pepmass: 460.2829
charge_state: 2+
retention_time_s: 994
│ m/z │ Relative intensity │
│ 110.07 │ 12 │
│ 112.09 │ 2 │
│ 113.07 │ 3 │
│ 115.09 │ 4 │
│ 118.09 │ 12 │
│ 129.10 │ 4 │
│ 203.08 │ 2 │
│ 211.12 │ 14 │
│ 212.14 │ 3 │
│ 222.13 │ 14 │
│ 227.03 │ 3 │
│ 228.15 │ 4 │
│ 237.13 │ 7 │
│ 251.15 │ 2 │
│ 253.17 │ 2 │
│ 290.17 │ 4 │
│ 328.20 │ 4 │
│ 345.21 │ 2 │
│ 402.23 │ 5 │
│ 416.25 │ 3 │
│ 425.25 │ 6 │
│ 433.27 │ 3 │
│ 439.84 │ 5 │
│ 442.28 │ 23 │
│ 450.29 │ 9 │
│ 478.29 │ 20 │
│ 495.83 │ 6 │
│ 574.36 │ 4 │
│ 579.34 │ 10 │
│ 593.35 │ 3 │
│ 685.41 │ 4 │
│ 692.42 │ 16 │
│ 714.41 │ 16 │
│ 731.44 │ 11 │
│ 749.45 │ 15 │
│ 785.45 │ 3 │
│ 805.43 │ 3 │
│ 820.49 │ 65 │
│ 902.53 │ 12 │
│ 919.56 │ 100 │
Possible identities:
1. ARLHPRAV (near certain, 99%)
Modified residues: none | Calculated monoisotopic mass: 918.5512 Da | Backbone bonds with an ion: 5 of 7 | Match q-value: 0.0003 | Stretches of unproven order: A1-R2, P5-R6
Interpreted peaks: imm(H) (110.07) | imm(R-NH3) (112.09) | y1 (118.09) | b2-NH3 (211.12) | b2 (228.15) | y5²⁺ (290.17) | y3-NH3 (328.20) | y7-NH3²⁺ (416.25) | y4-NH3 (425.25) | y4 (442.28) | a4 (450.29) | b4 (478.29) | y5 (579.34) | y6 (692.42) | b6-NH3 (714.41) | b6 (731.44) | b7-NH3 (785.45) | precursor (919.56)

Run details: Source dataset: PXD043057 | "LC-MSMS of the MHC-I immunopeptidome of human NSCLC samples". Biological source: Homo sapiens. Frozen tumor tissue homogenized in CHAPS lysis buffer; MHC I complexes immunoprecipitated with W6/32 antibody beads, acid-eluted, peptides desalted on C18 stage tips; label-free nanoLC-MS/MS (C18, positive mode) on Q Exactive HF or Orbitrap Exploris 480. Measurement was carried out with no protease digestion.